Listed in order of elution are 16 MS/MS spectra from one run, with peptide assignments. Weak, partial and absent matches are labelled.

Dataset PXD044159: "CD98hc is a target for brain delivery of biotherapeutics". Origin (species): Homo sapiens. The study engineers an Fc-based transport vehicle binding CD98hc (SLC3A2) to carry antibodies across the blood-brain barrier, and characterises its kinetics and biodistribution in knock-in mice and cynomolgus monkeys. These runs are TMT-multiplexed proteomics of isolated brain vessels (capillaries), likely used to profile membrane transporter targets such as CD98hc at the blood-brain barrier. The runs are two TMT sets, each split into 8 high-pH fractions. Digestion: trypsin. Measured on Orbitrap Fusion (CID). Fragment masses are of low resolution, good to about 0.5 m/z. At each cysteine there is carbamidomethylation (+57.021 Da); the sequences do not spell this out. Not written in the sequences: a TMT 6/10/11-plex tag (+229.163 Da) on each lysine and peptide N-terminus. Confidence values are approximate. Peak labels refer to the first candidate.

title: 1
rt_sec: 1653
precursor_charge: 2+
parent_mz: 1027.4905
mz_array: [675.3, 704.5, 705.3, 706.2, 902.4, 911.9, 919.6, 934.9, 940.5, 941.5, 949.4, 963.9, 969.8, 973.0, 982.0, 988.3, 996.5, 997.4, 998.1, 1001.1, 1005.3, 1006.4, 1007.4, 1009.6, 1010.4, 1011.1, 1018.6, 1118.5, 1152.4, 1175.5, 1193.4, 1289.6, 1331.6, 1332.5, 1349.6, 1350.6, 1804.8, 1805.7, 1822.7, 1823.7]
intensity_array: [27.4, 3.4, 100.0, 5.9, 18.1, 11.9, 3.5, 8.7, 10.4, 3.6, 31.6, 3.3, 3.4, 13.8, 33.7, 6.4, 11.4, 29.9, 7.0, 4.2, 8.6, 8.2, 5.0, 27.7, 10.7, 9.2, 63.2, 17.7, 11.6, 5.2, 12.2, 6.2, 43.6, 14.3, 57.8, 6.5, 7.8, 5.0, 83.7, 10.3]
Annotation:
- 706.2: y6
- 902.4: y8 +PV
- 1349.6: y12
- 705.3: b4
- 996.5: b7 +GAY
- 1152.4: b8 +R
- 1822.7: b14
- 911.9: b14++
- 940.5: b15++ +G
- 1804.8: b14-H2O
- 675.3: y12++ or b10++
- 1331.6: b10-NH3 or y12-H2O
- 1018.6: precursor-H2O++
- 1350.6: y12 isotope
- 1823.7: b14 isotope
Peptide: VTCDGAYRPVCAQDGR, probability 0.90
Mods: only the fixed ones

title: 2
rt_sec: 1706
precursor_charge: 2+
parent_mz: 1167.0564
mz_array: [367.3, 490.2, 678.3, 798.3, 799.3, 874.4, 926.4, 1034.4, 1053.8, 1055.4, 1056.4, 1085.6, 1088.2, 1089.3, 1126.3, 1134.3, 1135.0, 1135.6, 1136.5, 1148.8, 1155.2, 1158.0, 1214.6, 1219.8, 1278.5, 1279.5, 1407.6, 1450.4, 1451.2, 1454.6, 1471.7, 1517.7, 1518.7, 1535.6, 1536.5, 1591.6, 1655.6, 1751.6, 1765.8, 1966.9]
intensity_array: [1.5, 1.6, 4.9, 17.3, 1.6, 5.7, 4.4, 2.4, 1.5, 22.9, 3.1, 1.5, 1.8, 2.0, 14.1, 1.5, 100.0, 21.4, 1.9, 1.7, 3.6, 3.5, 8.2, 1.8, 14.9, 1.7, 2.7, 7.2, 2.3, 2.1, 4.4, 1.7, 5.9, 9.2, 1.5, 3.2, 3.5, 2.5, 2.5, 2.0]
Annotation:
- 490.2: y2 +NK
- 678.3: y4 +GM
- 874.4: y6 +PV
- 1034.4: y7 +C
- 1278.5: y9 +PM(+15.99)
- 1407.6: y10 +E
- 1535.6: y11 +Q
- 1751.6: y13 +TD
- 798.3: b5
- 926.4: b6 +Q
- 1055.4: b7 +E
- 1655.6: b12
- 1517.7: y11-H2O
- 1518.7: y11-NH3
- 1135.6: b8-NH3
- 1158.0: precursor-H2O++
- 799.3: b5 isotope
- 1056.4: b7 isotope
- 1136.5: b8-NH3 isotope
- 1279.5: y9 isotope
- 1536.5: y11 isotope
Peptide: HSQTDQEPM(+15.99)CPVGMNK, probability 0.99
Mods: oxidation on M9

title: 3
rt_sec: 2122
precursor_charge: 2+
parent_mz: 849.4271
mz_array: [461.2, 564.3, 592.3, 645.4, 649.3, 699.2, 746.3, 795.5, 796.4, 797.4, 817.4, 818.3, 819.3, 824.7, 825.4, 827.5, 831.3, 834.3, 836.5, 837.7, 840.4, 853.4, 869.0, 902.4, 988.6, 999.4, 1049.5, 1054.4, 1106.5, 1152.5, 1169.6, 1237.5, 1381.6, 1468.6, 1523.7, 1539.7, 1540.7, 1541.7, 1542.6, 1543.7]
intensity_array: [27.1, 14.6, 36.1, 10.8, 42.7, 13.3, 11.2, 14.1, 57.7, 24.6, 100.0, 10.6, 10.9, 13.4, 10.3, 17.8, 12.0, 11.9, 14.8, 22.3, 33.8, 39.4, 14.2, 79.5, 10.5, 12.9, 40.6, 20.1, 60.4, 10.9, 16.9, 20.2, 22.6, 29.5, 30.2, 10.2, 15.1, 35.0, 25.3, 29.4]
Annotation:
- 699.2: y7
- 796.4: y8 +P
- 853.4: y9 +G
- 1049.5: y11 +PV
- 1106.5: y12 +G
- 1237.5: y13 +M
- 1381.6: y15 +GS
- 461.2: b3 +SGS
- 592.3: b4 +M
- 649.3: b5 +G
- 746.3: b6 +P
- 902.4: b8 +VG
- 999.4: b9 +P
- 1169.6: b11 +P(+15.99)G
- 1523.7: b15
- 827.5: b7-H2O
- 564.3: a4
- 817.4: a7
- 840.4: precursor-H2O++
- 797.4: y8 isotope
Peptide: SGSMGPVGPP(+15.99)GPAGER, probability 0.99
Mods: oxidation on P10

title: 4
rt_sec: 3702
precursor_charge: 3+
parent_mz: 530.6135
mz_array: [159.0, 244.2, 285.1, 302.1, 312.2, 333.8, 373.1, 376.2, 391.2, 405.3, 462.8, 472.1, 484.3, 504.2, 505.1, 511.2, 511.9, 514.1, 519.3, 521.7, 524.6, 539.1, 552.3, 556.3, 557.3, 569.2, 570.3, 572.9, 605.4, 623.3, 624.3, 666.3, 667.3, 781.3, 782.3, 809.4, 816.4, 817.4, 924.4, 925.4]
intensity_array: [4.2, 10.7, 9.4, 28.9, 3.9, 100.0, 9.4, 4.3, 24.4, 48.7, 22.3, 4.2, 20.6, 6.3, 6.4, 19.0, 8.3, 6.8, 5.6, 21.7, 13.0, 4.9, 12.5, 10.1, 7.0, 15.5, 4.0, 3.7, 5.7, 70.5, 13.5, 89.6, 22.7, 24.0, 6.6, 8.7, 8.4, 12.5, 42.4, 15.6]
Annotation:
- 472.1: y4
- 569.2: y5 +P
- 285.1: y5++
- 666.3: y6 +P
- 333.8: y6++
- 781.3: y7 +D
- 391.2: y7++
- 484.3: y8++ +W
- 552.3: b4
- 623.3: b5 +A
- 312.2: b5++
- 809.4: b6 +W
- 405.3: b6++
- 924.4: b7 +D
- 462.8: b7++
- 605.4: b5-H2O
- 524.6: precursor-H2O+++
- 159.0: immonium W
- 570.3: y5 isotope
- 624.3: b5 isotope
- 667.3: y6 isotope
- 782.3: y7 isotope
- 925.4: b7 isotope
Peptide: GPPAAWDPPPAER, probability 0.99
Mods: only the fixed ones

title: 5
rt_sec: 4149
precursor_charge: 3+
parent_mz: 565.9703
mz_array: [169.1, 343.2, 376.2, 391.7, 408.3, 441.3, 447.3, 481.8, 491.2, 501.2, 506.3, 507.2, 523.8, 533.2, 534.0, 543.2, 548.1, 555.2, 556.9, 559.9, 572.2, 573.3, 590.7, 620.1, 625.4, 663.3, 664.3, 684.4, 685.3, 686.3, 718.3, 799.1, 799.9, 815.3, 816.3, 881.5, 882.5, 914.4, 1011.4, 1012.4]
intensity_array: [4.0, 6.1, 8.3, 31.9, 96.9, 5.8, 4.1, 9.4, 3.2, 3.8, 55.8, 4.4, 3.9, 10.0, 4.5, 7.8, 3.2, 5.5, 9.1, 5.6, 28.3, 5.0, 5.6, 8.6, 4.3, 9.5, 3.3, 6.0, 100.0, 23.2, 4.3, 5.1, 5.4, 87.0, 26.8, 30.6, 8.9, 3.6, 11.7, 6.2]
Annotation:
- 555.2: y4
- 718.3: y5 +Y
- 815.3: y6 +P
- 408.3: y6++
- 914.4: y7 +V
- 1011.4: y8 +P
- 506.3: y8++
- 501.2: b3 +GDV
- 572.2: b4 +A
- 685.3: b5 +L
- 391.7: b6++ +P
- 881.5: b7 +V
- 441.3: b7++
- 620.1: b10-H2O++
- 573.3: b4 isotope
- 686.3: b5 isotope
- 816.3: y6 isotope
- 882.5: b7 isotope
- 1012.4: y8 isotope
Peptide: GDVALPVPYDHQR, probability 0.99
Mods: only the fixed ones

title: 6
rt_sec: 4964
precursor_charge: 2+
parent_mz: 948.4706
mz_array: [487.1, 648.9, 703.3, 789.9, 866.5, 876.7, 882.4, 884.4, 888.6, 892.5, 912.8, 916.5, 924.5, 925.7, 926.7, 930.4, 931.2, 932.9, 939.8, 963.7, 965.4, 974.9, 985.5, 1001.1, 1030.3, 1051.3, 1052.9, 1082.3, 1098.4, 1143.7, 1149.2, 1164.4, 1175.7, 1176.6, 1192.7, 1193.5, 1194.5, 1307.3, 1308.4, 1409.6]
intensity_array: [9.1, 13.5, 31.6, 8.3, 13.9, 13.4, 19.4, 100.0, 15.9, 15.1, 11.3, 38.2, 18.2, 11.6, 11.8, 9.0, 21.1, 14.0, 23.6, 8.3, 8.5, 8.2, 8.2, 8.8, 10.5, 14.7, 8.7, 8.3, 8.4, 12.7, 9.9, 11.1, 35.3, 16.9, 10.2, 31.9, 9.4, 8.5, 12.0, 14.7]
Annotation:
- 931.2: y8
- 1030.3: y9 +V
- 1193.5: y10 +Y
- 1308.4: y11 +D
- 1409.6: y12 +T
- 487.1: b2 +QE
- 703.3: b4 +TD
- 866.5: b5 +Y
- 965.4: b6 +V
- 1192.7: b8 +LN
- 1194.5: y10 isotope
Peptide: QETDYVLNNGFNPR, probability 0.90
Mods: only the fixed ones

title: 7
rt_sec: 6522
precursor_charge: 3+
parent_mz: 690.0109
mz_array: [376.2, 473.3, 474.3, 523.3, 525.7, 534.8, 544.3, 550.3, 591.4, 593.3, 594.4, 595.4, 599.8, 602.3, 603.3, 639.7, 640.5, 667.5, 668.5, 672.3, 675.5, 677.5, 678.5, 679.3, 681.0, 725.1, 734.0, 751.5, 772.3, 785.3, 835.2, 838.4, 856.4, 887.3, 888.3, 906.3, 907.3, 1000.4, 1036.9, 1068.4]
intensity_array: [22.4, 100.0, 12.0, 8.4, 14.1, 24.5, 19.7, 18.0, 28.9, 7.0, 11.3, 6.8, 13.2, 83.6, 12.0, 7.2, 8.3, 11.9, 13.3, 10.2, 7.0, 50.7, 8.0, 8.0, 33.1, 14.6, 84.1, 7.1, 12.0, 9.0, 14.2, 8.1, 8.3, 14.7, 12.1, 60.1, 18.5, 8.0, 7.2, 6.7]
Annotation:
- 602.3: y5
- 772.3: y7 +GL
- 887.3: y8 +D
- 1000.4: y9 +I
- 593.3: b3 +FSE
- 1068.4: b7
- 534.8: b7++
- 591.4: b8++ +I
- 677.5: b10++ +DG
- 734.0: b11++ +L
- 681.0: y12-H2O++
- 672.3: b4-H2O
- 639.7: b9-H2O++
- 668.5: b10-H2O++
- 725.1: b11-H2O++
- 603.3: y5 isotope
Peptide: FSEPNTYIDGLPSQDR, probability 0.90
Mods: only the fixed ones

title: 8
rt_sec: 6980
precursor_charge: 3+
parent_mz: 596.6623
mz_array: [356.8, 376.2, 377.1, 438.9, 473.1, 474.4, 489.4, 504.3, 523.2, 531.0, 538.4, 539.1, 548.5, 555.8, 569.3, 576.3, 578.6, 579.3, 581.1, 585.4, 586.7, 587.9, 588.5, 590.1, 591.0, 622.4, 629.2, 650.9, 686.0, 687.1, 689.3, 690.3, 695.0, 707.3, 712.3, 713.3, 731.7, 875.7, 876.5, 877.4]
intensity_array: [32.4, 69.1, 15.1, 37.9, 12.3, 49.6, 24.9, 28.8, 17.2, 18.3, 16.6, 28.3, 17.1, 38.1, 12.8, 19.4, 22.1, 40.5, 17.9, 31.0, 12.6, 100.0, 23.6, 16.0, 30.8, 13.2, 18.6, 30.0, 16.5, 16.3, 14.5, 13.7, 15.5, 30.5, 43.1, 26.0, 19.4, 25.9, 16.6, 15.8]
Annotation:
- 712.3: y6
- 356.8: y6++
- 474.4: b7++
- 539.1: b8++ +E
- 591.0: precursor-H2O+++
- 713.3: y6 isotope
Peptide: AALEYVAEPTLEPR, probability 0.60

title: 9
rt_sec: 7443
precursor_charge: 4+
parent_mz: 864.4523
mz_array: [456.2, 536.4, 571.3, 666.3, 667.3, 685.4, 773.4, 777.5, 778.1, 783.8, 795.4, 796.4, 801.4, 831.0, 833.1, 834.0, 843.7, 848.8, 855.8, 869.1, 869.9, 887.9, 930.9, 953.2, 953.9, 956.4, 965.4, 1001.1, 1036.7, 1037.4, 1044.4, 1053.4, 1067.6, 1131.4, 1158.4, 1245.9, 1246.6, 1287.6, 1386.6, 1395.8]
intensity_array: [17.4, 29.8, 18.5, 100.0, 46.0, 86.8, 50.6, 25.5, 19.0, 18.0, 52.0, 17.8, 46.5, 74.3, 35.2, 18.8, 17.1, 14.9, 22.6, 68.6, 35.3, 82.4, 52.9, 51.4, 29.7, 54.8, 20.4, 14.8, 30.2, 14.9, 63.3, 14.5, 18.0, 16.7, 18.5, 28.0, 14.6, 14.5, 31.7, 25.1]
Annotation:
- 456.2: y4
- 666.3: y6 +PL
- 795.4: y7 +E
- 965.4: y9 +VA
- 1036.7: y10 +A
- 536.4: b8++
- 869.1: b15++
- 953.2: b17++ +PA
- 1131.4: b20++ +PMQ
- 1245.9: b23++ +SAA
- 1053.4: b8-H2O
- 667.3: y6 isotope
- 796.4: y7 isotope
Peptide: LGGAEEERPGTPELAPAPMQSAAVAEPLPSPR, probability 0.90
Mods: only the fixed ones

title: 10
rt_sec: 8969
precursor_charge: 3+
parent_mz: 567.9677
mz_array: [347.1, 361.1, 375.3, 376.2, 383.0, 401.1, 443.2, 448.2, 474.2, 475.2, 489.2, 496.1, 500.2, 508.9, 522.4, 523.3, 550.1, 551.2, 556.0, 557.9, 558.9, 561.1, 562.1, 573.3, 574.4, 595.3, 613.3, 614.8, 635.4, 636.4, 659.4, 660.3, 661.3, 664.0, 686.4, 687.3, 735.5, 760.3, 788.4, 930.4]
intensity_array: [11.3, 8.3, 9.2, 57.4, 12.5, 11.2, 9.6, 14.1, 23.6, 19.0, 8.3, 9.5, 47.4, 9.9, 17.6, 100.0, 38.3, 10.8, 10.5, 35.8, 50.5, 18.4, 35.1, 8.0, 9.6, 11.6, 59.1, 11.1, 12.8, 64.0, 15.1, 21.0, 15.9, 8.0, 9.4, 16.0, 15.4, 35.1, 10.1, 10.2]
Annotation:
- 686.4: y6
- 508.9: b6++
- 574.4: a3
- 474.2: y4 or b2
- 614.8: y10++ or b8++
- 562.1: precursor-H2O+++
Peptide: EDQPWMVIEGIR, probability 0.90
Mods: only the fixed ones

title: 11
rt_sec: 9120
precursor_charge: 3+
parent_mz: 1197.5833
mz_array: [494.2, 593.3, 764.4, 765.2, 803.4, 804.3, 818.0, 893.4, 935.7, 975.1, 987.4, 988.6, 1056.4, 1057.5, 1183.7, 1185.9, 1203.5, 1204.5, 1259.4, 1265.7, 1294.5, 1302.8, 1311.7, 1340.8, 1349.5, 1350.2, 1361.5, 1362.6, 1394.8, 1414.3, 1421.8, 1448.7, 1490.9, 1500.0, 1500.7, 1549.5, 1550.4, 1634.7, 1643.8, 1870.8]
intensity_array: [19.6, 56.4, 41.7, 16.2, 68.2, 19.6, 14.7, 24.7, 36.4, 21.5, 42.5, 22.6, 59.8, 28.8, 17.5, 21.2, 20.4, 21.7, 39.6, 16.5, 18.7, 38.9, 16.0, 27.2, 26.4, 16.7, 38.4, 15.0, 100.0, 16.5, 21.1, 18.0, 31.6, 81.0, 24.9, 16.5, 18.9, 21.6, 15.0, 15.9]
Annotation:
- 764.4: y5
- 893.4: y6 +E
- 1056.4: y7 +Y
- 1203.5: y8 +F
- 1361.5: y10 +GT
- 1448.7: y11 +S
- 1634.7: y13 +GE
- 818.0: y13++
- 975.1: y16++ +NLS
- 1204.5: y20++
- 1302.8: y22++ +PV
- 1394.8: y24++ +PS
- 1500.0: y26++ +PL
- 1549.5: y27++ +V
- 494.2: b2 +YT
- 593.3: b3 +V
- 803.4: b5 +PL
- 987.4: b7 +PS
- 1183.7: b9 +PV
- 1311.7: b10 +Q
- 935.7: b15++
- 1349.5: b23++
- 1414.3: b24++ +E
- 1550.4: b27++ +GTD
- 1340.8: b23-H2O++
- 765.2: y5 isotope
- 804.3: b5 isotope
- 988.6: b7 isotope
- 1057.5: y7 isotope
- 1362.6: y10 isotope
Peptide: YTVPLPSPVQDSENLSGESGTFYEGTDDK, probability 0.99
Mods: only the fixed ones

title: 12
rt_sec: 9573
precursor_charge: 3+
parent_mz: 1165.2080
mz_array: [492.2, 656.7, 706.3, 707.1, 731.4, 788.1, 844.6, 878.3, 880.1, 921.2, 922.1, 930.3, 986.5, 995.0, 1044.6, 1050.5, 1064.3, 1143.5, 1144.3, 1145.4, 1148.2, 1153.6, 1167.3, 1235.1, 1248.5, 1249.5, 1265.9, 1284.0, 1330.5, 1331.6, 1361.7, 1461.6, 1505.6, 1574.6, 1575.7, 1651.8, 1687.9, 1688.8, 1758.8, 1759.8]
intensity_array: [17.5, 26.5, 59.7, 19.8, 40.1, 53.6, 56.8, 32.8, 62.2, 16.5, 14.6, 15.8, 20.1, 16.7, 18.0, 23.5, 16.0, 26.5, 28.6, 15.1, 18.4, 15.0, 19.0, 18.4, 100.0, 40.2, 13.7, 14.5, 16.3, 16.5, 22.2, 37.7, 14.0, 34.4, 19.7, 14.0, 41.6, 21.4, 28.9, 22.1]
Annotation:
- 706.3: y6
- 878.3: y8 +GD
- 1064.3: y10 +GE
- 1248.5: y12 +SP
- 1505.6: y14 +EQ
- 492.2: b2 +VY
- 1330.5: b9
- 1461.6: b10 +M
- 731.4: b10++
- 1574.6: b11 +L
- 788.1: b11++
- 1687.9: b12 +L
- 844.6: b12++
- 1758.8: b13 +A
- 880.1: b13++
- 930.3: b14++ +T
- 995.0: b15++ +E
- 1167.3: b18++ +EQS
- 1143.5: y11-H2O
- 1144.3: y11-NH3
- 1050.5: b16-H2O++
- 1235.1: b20-H2O++
- 707.1: y6 isotope
- 1145.4: y11-NH3 isotope
- 1249.5: y12 isotope
- 1331.6: b9 isotope
- 1575.7: b11 isotope
- 1688.8: b12 isotope
- 1759.8: b13 isotope
Peptide: VYPGEQYTYMLLATEEQSPGEGDGNCVTR, probability 0.90
Mods: only the fixed ones

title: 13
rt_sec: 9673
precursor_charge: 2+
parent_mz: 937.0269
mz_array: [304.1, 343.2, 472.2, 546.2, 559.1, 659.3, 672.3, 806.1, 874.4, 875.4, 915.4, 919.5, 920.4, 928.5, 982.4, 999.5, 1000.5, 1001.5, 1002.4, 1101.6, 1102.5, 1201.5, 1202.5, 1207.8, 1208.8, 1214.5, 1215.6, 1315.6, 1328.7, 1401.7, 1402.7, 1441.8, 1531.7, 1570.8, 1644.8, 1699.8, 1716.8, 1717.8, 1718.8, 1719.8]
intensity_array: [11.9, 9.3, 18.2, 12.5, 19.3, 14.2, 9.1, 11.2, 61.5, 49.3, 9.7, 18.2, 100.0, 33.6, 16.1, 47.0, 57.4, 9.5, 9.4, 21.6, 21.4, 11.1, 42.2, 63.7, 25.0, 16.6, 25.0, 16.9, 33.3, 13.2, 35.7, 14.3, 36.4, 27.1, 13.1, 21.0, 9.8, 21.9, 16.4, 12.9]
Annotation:
- 304.1: y2 +ER
- 546.2: y4 +LE
- 659.3: y5 +L
- 999.5: y8 +QVL
- 1201.5: y10 +SD
- 1401.7: y12 +SL
- 343.2: b1 +I
- 472.2: b2 +E
- 559.1: b3 +S
- 672.3: b4 +L
- 874.4: b6 +SD
- 1101.6: b8 +QV
- 1214.5: b9 +L
- 982.4: y8-NH3
Peptide: IESLSDQVLLLEER, probability 0.99
Mods: only the fixed ones

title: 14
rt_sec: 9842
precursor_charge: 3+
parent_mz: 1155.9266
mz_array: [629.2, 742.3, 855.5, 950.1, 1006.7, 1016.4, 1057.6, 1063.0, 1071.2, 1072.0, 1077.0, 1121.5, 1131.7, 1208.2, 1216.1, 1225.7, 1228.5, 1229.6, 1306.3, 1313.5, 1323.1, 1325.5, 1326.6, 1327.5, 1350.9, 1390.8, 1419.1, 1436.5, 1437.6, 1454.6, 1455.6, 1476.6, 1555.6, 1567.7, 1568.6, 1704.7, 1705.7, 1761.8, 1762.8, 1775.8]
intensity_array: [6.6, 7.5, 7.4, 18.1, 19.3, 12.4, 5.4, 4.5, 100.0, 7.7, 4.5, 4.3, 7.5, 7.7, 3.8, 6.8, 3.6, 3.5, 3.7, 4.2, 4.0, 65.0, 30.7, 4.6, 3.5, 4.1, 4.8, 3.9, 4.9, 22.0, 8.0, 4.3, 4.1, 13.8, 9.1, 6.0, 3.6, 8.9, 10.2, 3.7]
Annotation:
- 1016.4: y10
- 1228.5: y12 +PD
- 1325.5: y13 +P
- 1454.6: y14 +E
- 1567.7: y15 +L
- 1704.7: y16 +H
- 1775.8: y17 +A
- 1077.0: y20++ +YTL
- 1419.1: y26++
- 629.2: b4
- 742.3: b5 +I
- 855.5: b6 +L
- 1313.5: b10
- 1476.6: b11 +Y
- 1761.8: b14 +TLA
- 950.1: b15++ +H
- 1006.7: b16++ +L
- 1071.2: b17++ +E
- 1225.7: b20++ +PPD
- 1437.6: y14-NH3
- 1229.6: y12 isotope
- 1326.6: y13 isotope
- 1455.6: y14 isotope
- 1568.6: y15 isotope
- 1705.7: y16 isotope
- 1762.8: b14 isotope
Peptide: QAEAILSNQEYTLAHLEPPDSLEAAEAGIR, probability 0.90
Mods: only the fixed ones

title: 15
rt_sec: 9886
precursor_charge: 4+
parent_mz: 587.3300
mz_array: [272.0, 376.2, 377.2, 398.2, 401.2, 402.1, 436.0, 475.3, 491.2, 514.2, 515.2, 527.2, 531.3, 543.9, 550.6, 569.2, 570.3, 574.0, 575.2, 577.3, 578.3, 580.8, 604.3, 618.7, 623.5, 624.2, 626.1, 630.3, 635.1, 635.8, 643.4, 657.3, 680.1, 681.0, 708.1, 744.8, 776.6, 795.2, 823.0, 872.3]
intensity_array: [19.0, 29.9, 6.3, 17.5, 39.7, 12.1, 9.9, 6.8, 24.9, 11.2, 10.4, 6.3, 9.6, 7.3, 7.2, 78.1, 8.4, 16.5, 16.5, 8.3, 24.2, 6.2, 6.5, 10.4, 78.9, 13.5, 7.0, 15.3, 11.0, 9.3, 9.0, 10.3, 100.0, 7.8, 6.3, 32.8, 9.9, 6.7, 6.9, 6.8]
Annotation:
- 376.2: y1 +K
- 475.3: y2 +V
- 604.3: y3 +E
- 643.4: y10++
- 708.1: y11++ +E
- 580.8: b8++
- 630.3: b9++ +V
- 680.1: b10++ +V
- 872.3: b14++
Peptide: M(+15.99)QINAEEVVVGDLVEVK, probability 0.90
Mods: oxidation on M1

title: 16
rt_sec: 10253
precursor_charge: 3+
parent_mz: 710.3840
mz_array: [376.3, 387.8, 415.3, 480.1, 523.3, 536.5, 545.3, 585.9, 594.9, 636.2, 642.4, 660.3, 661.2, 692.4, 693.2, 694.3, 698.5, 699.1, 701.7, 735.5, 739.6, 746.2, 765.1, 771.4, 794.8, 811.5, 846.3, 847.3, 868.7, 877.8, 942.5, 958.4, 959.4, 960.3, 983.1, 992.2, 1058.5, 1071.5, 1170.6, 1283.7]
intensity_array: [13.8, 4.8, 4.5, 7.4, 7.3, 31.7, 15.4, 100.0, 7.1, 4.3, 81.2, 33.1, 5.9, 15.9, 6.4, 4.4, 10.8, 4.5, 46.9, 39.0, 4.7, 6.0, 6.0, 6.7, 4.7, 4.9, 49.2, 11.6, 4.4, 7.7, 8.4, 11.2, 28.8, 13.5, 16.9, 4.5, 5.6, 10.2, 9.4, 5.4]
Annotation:
- 376.3: y1 +K
- 1170.6: y9
- 585.9: y9++
- 735.5: y12++ +AMP
- 545.3: b3 +SMP
- 660.3: b4 +D
- 959.4: b7 +AMP
- 536.5: b8++ +L
- 942.5: y7-H2O
- 661.2: b4 isotope
- 960.3: b7 isotope
Peptide: SMPDAMPLPGVGEELK, probability 0.75